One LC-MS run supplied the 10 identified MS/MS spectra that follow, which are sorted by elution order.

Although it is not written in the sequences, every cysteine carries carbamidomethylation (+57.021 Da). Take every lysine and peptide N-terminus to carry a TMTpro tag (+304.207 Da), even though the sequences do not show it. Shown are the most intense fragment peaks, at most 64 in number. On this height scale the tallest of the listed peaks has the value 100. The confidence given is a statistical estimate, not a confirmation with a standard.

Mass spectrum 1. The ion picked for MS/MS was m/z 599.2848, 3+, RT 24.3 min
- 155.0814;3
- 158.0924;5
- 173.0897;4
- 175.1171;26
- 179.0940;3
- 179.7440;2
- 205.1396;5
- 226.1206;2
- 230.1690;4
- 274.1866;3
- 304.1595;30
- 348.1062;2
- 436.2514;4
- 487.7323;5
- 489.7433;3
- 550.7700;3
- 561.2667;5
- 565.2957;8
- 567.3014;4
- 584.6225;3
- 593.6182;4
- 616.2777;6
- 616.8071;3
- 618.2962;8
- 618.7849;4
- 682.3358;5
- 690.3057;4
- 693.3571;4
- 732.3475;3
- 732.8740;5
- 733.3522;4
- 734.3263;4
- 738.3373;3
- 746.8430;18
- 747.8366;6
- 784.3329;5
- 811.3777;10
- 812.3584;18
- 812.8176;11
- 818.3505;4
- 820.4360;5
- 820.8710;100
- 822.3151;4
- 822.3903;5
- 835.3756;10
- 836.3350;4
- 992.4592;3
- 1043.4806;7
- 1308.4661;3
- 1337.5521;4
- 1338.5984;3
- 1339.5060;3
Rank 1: MEQERQEQEER
How sure: 0.99
Runners-up: -
Modified residues: only the fixed ones
Peak labels:
- 155.0814;3 [unknown]
- 158.0924;5 [y1-NH3]
- 173.0897;4 [unknown]
- 175.1171;26 [y1]
- 179.0940;3 [unknown]
- 179.7440;2 [unknown]
- 205.1396;5 [unknown]
- 226.1206;2 [unknown]
- 230.1690;4 [unknown]
- 274.1866;3 [unknown]
- 304.1595;30 [y2]
- 348.1062;2 [unknown]
- 436.2514;4 [b1]
- 487.7323;5 [y7²⁺]
- 489.7433;3 [b5²⁺]
- 550.7700;3 [unknown]
- 561.2667;5 [y4]
- 565.2957;8 [b2]
- 567.3014;4 [unknown]
- 584.6225;3 [unknown]
- 593.6182;4 [prec-NH3³⁺]
- 616.2777;6 [y9²⁺]
- 616.8071;3 [unknown]
- 618.2962;8 [b7²⁺]
- 618.7849;4 [unknown]
- 682.3358;5 [b8²⁺]
- 690.3057;4 [y5]
- 693.3571;4 [b3]
- 732.3475;3 [unknown]
- 732.8740;5 [unknown]
- 733.3522;4 [unknown]
- 734.3263;4 [unknown]
- 738.3373;3 [b9-NH3²⁺]
- 746.8430;18 [b9²⁺]
- 747.8366;6 [unknown]
- 784.3329;5 [unknown]
- 811.3777;10 [b10²⁺]
- 812.3584;18 [unknown]
- 812.8176;11 [unknown]
- 818.3505;4 [y6]
- 820.4360;5 [unknown]
- 820.8710;100 [unknown]
- 822.3151;4 [unknown]
- 822.3903;5 [b4]
- 835.3756;10 [unknown]
- 836.3350;4 [unknown]
- 992.4592;3 [unknown]
- 1043.4806;7 [unknown]
- 1308.4661;3 [unknown]
- 1337.5521;4 [unknown]
- 1338.5984;3 [unknown]
- 1339.5060;3 [unknown]

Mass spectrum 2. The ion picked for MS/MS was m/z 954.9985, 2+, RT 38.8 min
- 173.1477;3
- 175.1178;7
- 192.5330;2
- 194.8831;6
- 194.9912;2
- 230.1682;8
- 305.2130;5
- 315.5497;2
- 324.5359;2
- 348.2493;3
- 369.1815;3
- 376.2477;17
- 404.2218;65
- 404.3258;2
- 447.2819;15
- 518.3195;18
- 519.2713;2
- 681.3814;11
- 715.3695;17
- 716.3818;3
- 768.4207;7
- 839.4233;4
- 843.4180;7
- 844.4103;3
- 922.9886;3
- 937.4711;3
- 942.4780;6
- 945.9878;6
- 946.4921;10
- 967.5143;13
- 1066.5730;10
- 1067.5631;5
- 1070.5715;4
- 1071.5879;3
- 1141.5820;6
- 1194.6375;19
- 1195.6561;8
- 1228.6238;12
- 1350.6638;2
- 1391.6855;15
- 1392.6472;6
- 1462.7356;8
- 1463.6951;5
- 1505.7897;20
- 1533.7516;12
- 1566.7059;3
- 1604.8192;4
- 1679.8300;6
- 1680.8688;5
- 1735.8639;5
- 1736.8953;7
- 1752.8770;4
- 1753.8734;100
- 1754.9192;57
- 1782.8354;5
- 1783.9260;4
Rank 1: AAAYSAQVQPVDGATR
How sure: 0.99
Runners-up: -
Modified residues: only the fixed ones
Peak labels:
- 173.1477;3 [unknown]
- 175.1178;7 [y1]
- 192.5330;2 [unknown]
- 194.8831;6 [unknown]
- 194.9912;2 [unknown]
- 230.1682;8 [unknown]
- 305.2130;5 [tag ion]
- 315.5497;2 [unknown]
- 324.5359;2 [unknown]
- 348.2493;3 [a1]
- 369.1815;3 [unknown]
- 376.2477;17 [b1]
- 404.2218;65 [y4]
- 404.3258;2 [unknown]
- 447.2819;15 [b2]
- 518.3195;18 [b3]
- 519.2713;2 [unknown]
- 681.3814;11 [b4]
- 715.3695;17 [y7]
- 716.3818;3 [unknown]
- 768.4207;7 [b5]
- 839.4233;4 [unknown]
- 843.4180;7 [y8]
- 844.4103;3 [unknown]
- 922.9886;3 [unknown]
- 937.4711;3 [unknown]
- 942.4780;6 [y9]
- 945.9878;6 [prec-H2O²⁺]
- 946.4921;10 [prec-NH3²⁺]
- 967.5143;13 [b7]
- 1066.5730;10 [b8]
- 1067.5631;5 [unknown]
- 1070.5715;4 [y10]
- 1071.5879;3 [unknown]
- 1141.5820;6 [y11]
- 1194.6375;19 [b9]
- 1195.6561;8 [unknown]
- 1228.6238;12 [y12]
- 1350.6638;2 [unknown]
- 1391.6855;15 [y13]
- 1392.6472;6 [unknown]
- 1462.7356;8 [y14]
- 1463.6951;5 [unknown]
- 1505.7897;20 [b12]
- 1533.7516;12 [y15]
- 1566.7059;3 [unknown]
- 1604.8192;4 [unknown]
- 1679.8300;6 [unknown]
- 1680.8688;5 [unknown]
- 1735.8639;5 [unknown]
- 1736.8953;7 [unknown]
- 1752.8770;4 [unknown]
- 1753.8734;100 [unknown]
- 1754.9192;57 [unknown]
- 1782.8354;5 [unknown]
- 1783.9260;4 [unknown]

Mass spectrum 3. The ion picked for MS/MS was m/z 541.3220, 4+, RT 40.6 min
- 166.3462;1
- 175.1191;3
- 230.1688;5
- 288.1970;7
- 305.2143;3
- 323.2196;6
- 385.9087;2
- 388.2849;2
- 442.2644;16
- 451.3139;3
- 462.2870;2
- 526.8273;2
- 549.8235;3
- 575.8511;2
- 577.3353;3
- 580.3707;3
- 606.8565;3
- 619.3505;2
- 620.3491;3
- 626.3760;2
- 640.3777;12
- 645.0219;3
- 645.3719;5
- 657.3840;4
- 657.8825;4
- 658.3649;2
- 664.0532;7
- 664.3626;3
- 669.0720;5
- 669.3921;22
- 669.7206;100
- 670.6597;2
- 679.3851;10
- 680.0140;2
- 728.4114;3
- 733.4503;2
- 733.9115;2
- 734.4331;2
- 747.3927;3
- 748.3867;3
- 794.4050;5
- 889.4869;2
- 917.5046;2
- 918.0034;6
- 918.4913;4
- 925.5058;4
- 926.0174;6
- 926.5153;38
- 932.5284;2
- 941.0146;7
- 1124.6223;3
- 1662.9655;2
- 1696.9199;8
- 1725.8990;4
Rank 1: GKELNEFREK
How sure: 0.90
Runners-up: -
Modified residues: only the fixed ones
Peak labels:
- 166.3462;1 [unknown]
- 175.1191;3 [unknown]
- 230.1688;5 [unknown]
- 288.1970;7 [unknown]
- 305.2143;3 [unknown]
- 323.2196;6 [unknown]
- 385.9087;2 [unknown]
- 388.2849;2 [unknown]
- 442.2644;16 [y4²⁺]
- 451.3139;3 [y1]
- 462.2870;2 [b3²⁺]
- 526.8273;2 [unknown]
- 549.8235;3 [unknown]
- 575.8511;2 [b5²⁺]
- 577.3353;3 [unknown]
- 580.3707;3 [unknown]
- 606.8565;3 [unknown]
- 619.3505;2 [unknown]
- 620.3491;3 [y7²⁺]
- 626.3760;2 [unknown]
- 640.3777;12 [b6²⁺]
- 645.0219;3 [unknown]
- 645.3719;5 [unknown]
- 657.3840;4 [unknown]
- 657.8825;4 [unknown]
- 658.3649;2 [unknown]
- 664.0532;7 [unknown]
- 664.3626;3 [unknown]
- 669.0720;5 [unknown]
- 669.3921;22 [unknown]
- 669.7206;100 [unknown]
- 670.6597;2 [unknown]
- 679.3851;10 [unknown]
- 680.0140;2 [unknown]
- 728.4114;3 [unknown]
- 733.4503;2 [unknown]
- 733.9115;2 [unknown]
- 734.4331;2 [unknown]
- 747.3927;3 [unknown]
- 748.3867;3 [unknown]
- 794.4050;5 [unknown]
- 889.4869;2 [unknown]
- 917.5046;2 [unknown]
- 918.0034;6 [unknown]
- 918.4913;4 [unknown]
- 925.5058;4 [unknown]
- 926.0174;6 [unknown]
- 926.5153;38 [unknown]
- 932.5284;2 [unknown]
- 941.0146;7 [unknown]
- 1124.6223;3 [unknown]
- 1662.9655;2 [unknown]
- 1696.9199;8 [unknown]
- 1725.8990;4 [unknown]

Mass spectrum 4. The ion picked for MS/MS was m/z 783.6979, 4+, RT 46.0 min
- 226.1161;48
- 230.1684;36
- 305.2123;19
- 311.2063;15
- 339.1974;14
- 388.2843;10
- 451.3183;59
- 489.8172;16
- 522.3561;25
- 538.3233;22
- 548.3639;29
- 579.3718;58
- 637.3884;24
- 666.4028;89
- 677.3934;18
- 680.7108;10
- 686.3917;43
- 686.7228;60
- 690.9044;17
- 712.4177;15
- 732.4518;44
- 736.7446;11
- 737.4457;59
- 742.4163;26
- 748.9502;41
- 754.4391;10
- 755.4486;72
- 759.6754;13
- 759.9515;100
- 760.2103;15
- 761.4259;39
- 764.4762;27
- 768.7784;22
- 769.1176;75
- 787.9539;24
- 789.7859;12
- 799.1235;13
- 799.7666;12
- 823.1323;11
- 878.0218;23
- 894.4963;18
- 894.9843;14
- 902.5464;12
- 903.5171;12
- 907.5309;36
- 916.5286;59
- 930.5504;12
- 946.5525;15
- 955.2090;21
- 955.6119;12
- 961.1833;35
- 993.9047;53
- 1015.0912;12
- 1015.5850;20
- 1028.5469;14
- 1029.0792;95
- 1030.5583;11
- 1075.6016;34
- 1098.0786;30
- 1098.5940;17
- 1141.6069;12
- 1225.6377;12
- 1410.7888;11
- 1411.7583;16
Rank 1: DKRPLSGPDVGTPQPAGLASGAK
How sure: 0.90
Runners-up: -
Modified residues: only the fixed ones
Peak labels:
- 226.1161;48 [internal PAG]
- 230.1684;36 [unknown]
- 305.2123;19 [tag ion]
- 311.2063;15 [unknown]
- 339.1974;14 [unknown]
- 388.2843;10 [unknown]
- 451.3183;59 [y1]
- 489.8172;16 [unknown]
- 522.3561;25 [y2]
- 538.3233;22 [y9²⁺]
- 548.3639;29 [unknown]
- 579.3718;58 [y3]
- 637.3884;24 [unknown]
- 666.4028;89 [y4]
- 677.3934;18 [unknown]
- 680.7108;10 [unknown]
- 686.3917;43 [b14³⁺]
- 686.7228;60 [b14³⁺+i]
- 690.9044;17 [unknown]
- 712.4177;15 [unknown]
- 732.4518;44 [unknown]
- 736.7446;11 [unknown]
- 737.4457;59 [y5]
- 742.4163;26 [b16³⁺]
- 748.9502;41 [unknown]
- 754.4391;10 [unknown]
- 755.4486;72 [unknown]
- 759.6754;13 [unknown]
- 759.9515;100 [unknown]
- 760.2103;15 [unknown]
- 761.4259;39 [b17³⁺]
- 764.4762;27 [unknown]
- 768.7784;22 [unknown]
- 769.1176;75 [unknown]
- 787.9539;24 [b9²⁺]
- 789.7859;12 [unknown]
- 799.1235;13 [b18³⁺]
- 799.7666;12 [unknown]
- 823.1323;11 [unknown]
- 878.0218;23 [unknown]
- 894.4963;18 [b22³⁺]
- 894.9843;14 [unknown]
- 902.5464;12 [unknown]
- 903.5171;12 [unknown]
- 907.5309;36 [b12-H2O²⁺]
- 916.5286;59 [b12²⁺]
- 930.5504;12 [unknown]
- 946.5525;15 [unknown]
- 955.2090;21 [unknown]
- 955.6119;12 [unknown]
- 961.1833;35 [unknown]
- 993.9047;53 [unknown]
- 1015.0912;12 [unknown]
- 1015.5850;20 [unknown]
- 1028.5469;14 [unknown]
- 1029.0792;95 [b14²⁺]
- 1030.5583;11 [unknown]
- 1075.6016;34 [unknown]
- 1098.0786;30 [unknown]
- 1098.5940;17 [unknown]
- 1141.6069;12 [unknown]
- 1225.6377;12 [unknown]
- 1410.7888;11 [unknown]
- 1411.7583;16 [unknown]

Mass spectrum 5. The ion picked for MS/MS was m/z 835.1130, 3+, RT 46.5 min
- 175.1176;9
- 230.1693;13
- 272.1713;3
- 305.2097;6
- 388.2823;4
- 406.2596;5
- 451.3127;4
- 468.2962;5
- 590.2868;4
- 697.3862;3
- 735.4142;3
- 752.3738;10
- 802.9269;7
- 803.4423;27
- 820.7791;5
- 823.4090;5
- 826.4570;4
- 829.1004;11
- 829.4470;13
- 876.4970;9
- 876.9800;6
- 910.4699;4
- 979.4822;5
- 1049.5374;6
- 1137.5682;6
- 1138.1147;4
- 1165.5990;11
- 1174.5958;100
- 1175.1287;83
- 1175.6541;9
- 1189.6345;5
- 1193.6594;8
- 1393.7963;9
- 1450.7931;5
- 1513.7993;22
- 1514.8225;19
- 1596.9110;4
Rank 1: TSSGDASSLSIEETNKLR
How sure: 0.90
Runners-up: -
Modified residues: only the fixed ones
Peak labels:
- 175.1176;9 [y1]
- 230.1693;13 [unknown]
- 272.1713;3 [unknown]
- 305.2097;6 [unknown]
- 388.2823;4 [unknown]
- 406.2596;5 [b1]
- 451.3127;4 [unknown]
- 468.2962;5 [y5²⁺]
- 590.2868;4 [unknown]
- 697.3862;3 [y9²⁺]
- 735.4142;3 [unknown]
- 752.3738;10 [b5]
- 802.9269;7 [unknown]
- 803.4423;27 [unknown]
- 820.7791;5 [unknown]
- 823.4090;5 [b6]
- 826.4570;4 [unknown]
- 829.1004;11 [prec-H2O³⁺]
- 829.4470;13 [prec-NH3³⁺]
- 876.4970;9 [y13²⁺]
- 876.9800;6 [unknown]
- 910.4699;4 [unknown]
- 979.4822;5 [b8-H2O]
- 1049.5374;6 [y17²⁺]
- 1137.5682;6 [unknown]
- 1138.1147;4 [unknown]
- 1165.5990;11 [unknown]
- 1174.5958;100 [unknown]
- 1175.1287;83 [unknown]
- 1175.6541;9 [y7-H2O]
- 1189.6345;5 [unknown]
- 1193.6594;8 [y7]
- 1393.7963;9 [y9]
- 1450.7931;5 [unknown]
- 1513.7993;22 [unknown]
- 1514.8225;19 [unknown]
- 1596.9110;4 [unknown]

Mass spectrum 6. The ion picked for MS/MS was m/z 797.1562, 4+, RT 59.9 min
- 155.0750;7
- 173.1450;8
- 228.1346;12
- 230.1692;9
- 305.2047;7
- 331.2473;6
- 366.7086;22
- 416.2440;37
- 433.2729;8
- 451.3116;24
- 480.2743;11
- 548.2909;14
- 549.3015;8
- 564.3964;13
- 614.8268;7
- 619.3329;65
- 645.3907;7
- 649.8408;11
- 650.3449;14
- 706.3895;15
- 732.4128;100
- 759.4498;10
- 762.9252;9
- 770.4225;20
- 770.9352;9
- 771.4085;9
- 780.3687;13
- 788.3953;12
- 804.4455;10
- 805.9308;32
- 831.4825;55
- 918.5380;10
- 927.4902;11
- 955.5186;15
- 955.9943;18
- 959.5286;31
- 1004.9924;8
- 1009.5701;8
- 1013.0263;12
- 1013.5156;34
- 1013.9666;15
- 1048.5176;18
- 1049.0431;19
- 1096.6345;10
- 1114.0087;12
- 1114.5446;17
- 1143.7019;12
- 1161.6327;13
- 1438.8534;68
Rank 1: ENALVQMADGNQAQLAMSHLNGHK
How sure: 0.99
Runners-up: -
Modified residues: only the fixed ones
Peak labels:
- 155.0750;7 [unknown]
- 173.1450;8 [unknown]
- 228.1346;12 [internal VQ]
- 230.1692;9 [unknown]
- 305.2047;7 [unknown]
- 331.2473;6 [unknown]
- 366.7086;22 [unknown]
- 416.2440;37 [unknown]
- 433.2729;8 [unknown]
- 451.3116;24 [y1]
- 480.2743;11 [unknown]
- 548.2909;14 [b2]
- 549.3015;8 [unknown]
- 564.3964;13 [unknown]
- 614.8268;7 [unknown]
- 619.3329;65 [b3]
- 645.3907;7 [y3]
- 649.8408;11 [y9²⁺]
- 650.3449;14 [y9²⁺+i]
- 706.3895;15 [y10²⁺]
- 732.4128;100 [b4]
- 759.4498;10 [y4]
- 762.9252;9 [unknown]
- 770.4225;20 [y11²⁺]
- 770.9352;9 [unknown]
- 771.4085;9 [unknown]
- 780.3687;13 [unknown]
- 788.3953;12 [unknown]
- 804.4455;10 [unknown]
- 805.9308;32 [y12²⁺]
- 831.4825;55 [b5]
- 918.5380;10 [unknown]
- 927.4902;11 [unknown]
- 955.5186;15 [y15²⁺]
- 955.9943;18 [unknown]
- 959.5286;31 [b6]
- 1004.9924;8 [unknown]
- 1009.5701;8 [y6]
- 1013.0263;12 [y16²⁺]
- 1013.5156;34 [unknown]
- 1013.9666;15 [unknown]
- 1048.5176;18 [y17²⁺]
- 1049.0431;19 [unknown]
- 1096.6345;10 [y7]
- 1114.0087;12 [unknown]
- 1114.5446;17 [unknown]
- 1143.7019;12 [unknown]
- 1161.6327;13 [b8]
- 1438.8534;68 [unknown]

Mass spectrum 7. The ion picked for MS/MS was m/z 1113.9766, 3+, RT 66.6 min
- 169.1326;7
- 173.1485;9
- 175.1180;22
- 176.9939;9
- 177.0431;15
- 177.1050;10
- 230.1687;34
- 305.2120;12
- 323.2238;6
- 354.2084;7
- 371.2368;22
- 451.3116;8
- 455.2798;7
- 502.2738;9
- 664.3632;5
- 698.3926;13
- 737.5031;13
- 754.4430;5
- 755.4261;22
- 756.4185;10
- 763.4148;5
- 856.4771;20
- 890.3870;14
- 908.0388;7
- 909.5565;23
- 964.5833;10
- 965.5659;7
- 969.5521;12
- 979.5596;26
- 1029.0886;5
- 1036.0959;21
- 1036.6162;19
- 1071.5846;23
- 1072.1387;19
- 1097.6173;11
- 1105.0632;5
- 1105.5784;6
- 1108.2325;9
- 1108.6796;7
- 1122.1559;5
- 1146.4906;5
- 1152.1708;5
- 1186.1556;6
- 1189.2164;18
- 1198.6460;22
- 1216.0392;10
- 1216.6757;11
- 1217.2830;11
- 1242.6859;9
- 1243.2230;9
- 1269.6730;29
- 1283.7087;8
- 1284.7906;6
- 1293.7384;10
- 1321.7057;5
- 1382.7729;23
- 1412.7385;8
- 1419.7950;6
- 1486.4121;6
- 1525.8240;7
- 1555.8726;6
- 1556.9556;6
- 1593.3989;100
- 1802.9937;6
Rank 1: KGDSSAEELKLATQLTGPVMPVR
How sure: 0.90
Runners-up: -
Modified residues: only the fixed ones
Peak labels:
- 169.1326;7 [unknown]
- 173.1485;9 [unknown]
- 175.1180;22 [y1]
- 176.9939;9 [unknown]
- 177.0431;15 [unknown]
- 177.1050;10 [unknown]
- 230.1687;34 [unknown]
- 305.2120;12 [tag ion]
- 323.2238;6 [unknown]
- 354.2084;7 [y3-NH3]
- 371.2368;22 [y3]
- 451.3116;8 [unknown]
- 455.2798;7 [b3²⁺]
- 502.2738;9 [y4]
- 664.3632;5 [unknown]
- 698.3926;13 [y6]
- 737.5031;13 [b1]
- 754.4430;5 [unknown]
- 755.4261;22 [y7]
- 756.4185;10 [unknown]
- 763.4148;5 [b9²⁺]
- 856.4771;20 [y8]
- 890.3870;14 [unknown]
- 908.0388;7 [y14²⁺]
- 909.5565;23 [b3]
- 964.5833;10 [y15²⁺]
- 965.5659;7 [unknown]
- 969.5521;12 [y9]
- 979.5596;26 [b10²⁺]
- 1029.0886;5 [y16²⁺]
- 1036.0959;21 [b11²⁺]
- 1036.6162;19 [unknown]
- 1071.5846;23 [unknown]
- 1072.1387;19 [unknown]
- 1097.6173;11 [y10]
- 1105.0632;5 [unknown]
- 1105.5784;6 [unknown]
- 1108.2325;9 [unknown]
- 1108.6796;7 [unknown]
- 1122.1559;5 [b13²⁺]
- 1146.4906;5 [unknown]
- 1152.1708;5 [unknown]
- 1186.1556;6 [b14²⁺]
- 1189.2164;18 [unknown]
- 1198.6460;22 [y11]
- 1216.0392;10 [unknown]
- 1216.6757;11 [unknown]
- 1217.2830;11 [unknown]
- 1242.6859;9 [unknown]
- 1243.2230;9 [unknown]
- 1269.6730;29 [y12]
- 1283.7087;8 [b7]
- 1284.7906;6 [unknown]
- 1293.7384;10 [unknown]
- 1321.7057;5 [unknown]
- 1382.7729;23 [y13]
- 1412.7385;8 [b8]
- 1419.7950;6 [b19²⁺]
- 1486.4121;6 [unknown]
- 1525.8240;7 [b9]
- 1555.8726;6 [unknown]
- 1556.9556;6 [unknown]
- 1593.3989;100 [unknown]
- 1802.9937;6 [unknown]

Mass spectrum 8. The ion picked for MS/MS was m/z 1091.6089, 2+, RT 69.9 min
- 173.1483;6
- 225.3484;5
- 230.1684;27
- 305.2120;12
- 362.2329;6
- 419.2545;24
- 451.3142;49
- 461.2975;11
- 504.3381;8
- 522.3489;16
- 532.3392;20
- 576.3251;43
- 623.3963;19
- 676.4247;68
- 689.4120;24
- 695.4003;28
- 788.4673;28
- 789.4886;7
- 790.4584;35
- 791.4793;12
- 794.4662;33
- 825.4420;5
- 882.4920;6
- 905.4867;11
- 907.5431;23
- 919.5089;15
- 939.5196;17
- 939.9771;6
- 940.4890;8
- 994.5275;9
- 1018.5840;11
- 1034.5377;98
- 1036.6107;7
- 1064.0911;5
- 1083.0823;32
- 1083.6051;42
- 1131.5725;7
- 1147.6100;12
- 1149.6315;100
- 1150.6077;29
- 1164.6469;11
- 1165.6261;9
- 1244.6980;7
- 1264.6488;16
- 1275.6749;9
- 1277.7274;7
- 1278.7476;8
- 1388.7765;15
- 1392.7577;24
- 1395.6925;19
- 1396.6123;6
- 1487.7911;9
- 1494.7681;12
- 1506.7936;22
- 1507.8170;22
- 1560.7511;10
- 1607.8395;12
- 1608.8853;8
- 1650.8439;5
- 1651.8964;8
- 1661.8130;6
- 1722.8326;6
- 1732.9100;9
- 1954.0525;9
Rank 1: NIYVLQELDNPGAK
How sure: 0.99
Runners-up: -
Modified residues: only the fixed ones
Peak labels:
- 173.1483;6 [unknown]
- 225.3484;5 [unknown]
- 230.1684;27 [unknown]
- 305.2120;12 [tag ion]
- 362.2329;6 [unknown]
- 419.2545;24 [b1]
- 451.3142;49 [y1]
- 461.2975;11 [unknown]
- 504.3381;8 [a2]
- 522.3489;16 [y2]
- 532.3392;20 [b2]
- 576.3251;43 [unknown]
- 623.3963;19 [unknown]
- 676.4247;68 [y4]
- 689.4120;24 [unknown]
- 695.4003;28 [b3]
- 788.4673;28 [unknown]
- 789.4886;7 [unknown]
- 790.4584;35 [y5]
- 791.4793;12 [unknown]
- 794.4662;33 [b4]
- 825.4420;5 [unknown]
- 882.4920;6 [y13²⁺]
- 905.4867;11 [y6]
- 907.5431;23 [b5]
- 919.5089;15 [unknown]
- 939.5196;17 [unknown]
- 939.9771;6 [unknown]
- 940.4890;8 [unknown]
- 994.5275;9 [unknown]
- 1018.5840;11 [y7]
- 1034.5377;98 [unknown]
- 1036.6107;7 [unknown]
- 1064.0911;5 [unknown]
- 1083.0823;32 [prec-NH3²⁺]
- 1083.6051;42 [unknown]
- 1131.5725;7 [unknown]
- 1147.6100;12 [y8]
- 1149.6315;100 [unknown]
- 1150.6077;29 [unknown]
- 1164.6469;11 [b7]
- 1165.6261;9 [unknown]
- 1244.6980;7 [unknown]
- 1264.6488;16 [unknown]
- 1275.6749;9 [y9]
- 1277.7274;7 [b8]
- 1278.7476;8 [unknown]
- 1388.7765;15 [y10]
- 1392.7577;24 [b9]
- 1395.6925;19 [unknown]
- 1396.6123;6 [unknown]
- 1487.7911;9 [unknown]
- 1494.7681;12 [unknown]
- 1506.7936;22 [b10]
- 1507.8170;22 [unknown]
- 1560.7511;10 [unknown]
- 1607.8395;12 [unknown]
- 1608.8853;8 [unknown]
- 1650.8439;5 [unknown]
- 1651.8964;8 [unknown]
- 1661.8130;6 [unknown]
- 1722.8326;6 [unknown]
- 1732.9100;9 [unknown]
- 1954.0525;9 [unknown]
Looks chimeric with: GVDIVMDPLGGSDTAK (2+), giving b2 461.30, b3 576.33, y3 623.40, b4 689.41, b6 919.51, b7 1034.54, y9 1149.63, y11 1395.69, y12 1494.77, y13 1607.84, b14 1661.81

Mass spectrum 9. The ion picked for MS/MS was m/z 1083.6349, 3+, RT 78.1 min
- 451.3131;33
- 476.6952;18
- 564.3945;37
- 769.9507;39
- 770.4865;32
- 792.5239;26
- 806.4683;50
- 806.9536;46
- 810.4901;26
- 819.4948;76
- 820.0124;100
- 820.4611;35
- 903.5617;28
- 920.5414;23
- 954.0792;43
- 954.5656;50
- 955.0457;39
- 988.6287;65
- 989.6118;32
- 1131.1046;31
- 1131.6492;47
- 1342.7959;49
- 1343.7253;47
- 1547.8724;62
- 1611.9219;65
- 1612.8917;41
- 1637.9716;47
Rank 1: GVAGALRPLVQATVPATPEQPVLDLK
How sure: 0.90
Runners-up: -
Modified residues: only the fixed ones
Peak labels:
- 451.3131;33 [y1]
- 476.6952;18 [unknown]
- 564.3945;37 [y2]
- 769.9507;39 [unknown]
- 770.4865;32 [unknown]
- 792.5239;26 [y4]
- 806.4683;50 [y12²⁺]
- 806.9536;46 [unknown]
- 810.4901;26 [b14-H2O²⁺]
- 819.4948;76 [b14²⁺]
- 820.0124;100 [unknown]
- 820.4611;35 [unknown]
- 903.5617;28 [b16²⁺]
- 920.5414;23 [unknown]
- 954.0792;43 [b17²⁺]
- 954.5656;50 [unknown]
- 955.0457;39 [unknown]
- 988.6287;65 [y6]
- 989.6118;32 [unknown]
- 1131.1046;31 [unknown]
- 1131.6492;47 [unknown]
- 1342.7959;49 [y9]
- 1343.7253;47 [unknown]
- 1547.8724;62 [unknown]
- 1611.9219;65 [y12]
- 1612.8917;41 [unknown]
- 1637.9716;47 [b14]

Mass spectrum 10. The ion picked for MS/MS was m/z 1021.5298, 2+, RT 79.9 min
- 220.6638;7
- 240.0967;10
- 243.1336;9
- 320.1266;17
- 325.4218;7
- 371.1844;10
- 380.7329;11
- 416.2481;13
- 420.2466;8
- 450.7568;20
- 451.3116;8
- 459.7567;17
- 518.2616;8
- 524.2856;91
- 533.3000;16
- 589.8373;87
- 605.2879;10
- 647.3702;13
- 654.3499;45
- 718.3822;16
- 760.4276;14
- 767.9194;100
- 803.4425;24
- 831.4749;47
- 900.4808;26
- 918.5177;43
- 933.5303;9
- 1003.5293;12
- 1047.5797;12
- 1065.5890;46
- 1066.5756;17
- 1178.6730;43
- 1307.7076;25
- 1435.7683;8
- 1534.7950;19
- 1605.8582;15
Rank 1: DINLASFIEQVAVSMT
How sure: 0.99
Runners-up: -
Modified residues: only the fixed ones
Peak labels:
- 220.6638;7 [unknown]
- 240.0967;10 [unknown]
- 243.1336;9 [unknown]
- 320.1266;17 [y3-H2O]
- 325.4218;7 [unknown]
- 371.1844;10 [unknown]
- 380.7329;11 [unknown]
- 416.2481;13 [unknown]
- 420.2466;8 [b1]
- 450.7568;20 [unknown]
- 451.3116;8 [unknown]
- 459.7567;17 [unknown]
- 518.2616;8 [internal FIEQ]
- 524.2856;91 [unknown]
- 533.3000;16 [unknown]
- 589.8373;87 [unknown]
- 605.2879;10 [unknown]
- 647.3702;13 [b3]
- 654.3499;45 [unknown]
- 718.3822;16 [unknown]
- 760.4276;14 [unknown]
- 767.9194;100 [unknown]
- 803.4425;24 [unknown]
- 831.4749;47 [b5]
- 900.4808;26 [unknown]
- 918.5177;43 [b6]
- 933.5303;9 [unknown]
- 1003.5293;12 [unknown]
- 1047.5797;12 [b7-H2O]
- 1065.5890;46 [b7]
- 1066.5756;17 [unknown]
- 1178.6730;43 [b8]
- 1307.7076;25 [b9]
- 1435.7683;8 [b10]
- 1534.7950;19 [unknown]
- 1605.8582;15 [b12]

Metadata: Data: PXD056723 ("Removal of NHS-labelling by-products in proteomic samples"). Organisms in this study: Homo sapiens and Bos taurus. Sample details: strain: Expi293; material: cell line tryptic peptides; treatment: Tris quench. Proteins were cut into peptides with trypsin. For these measurements the instrument was Orbitrap Ascend and fragmentation was done by HCD.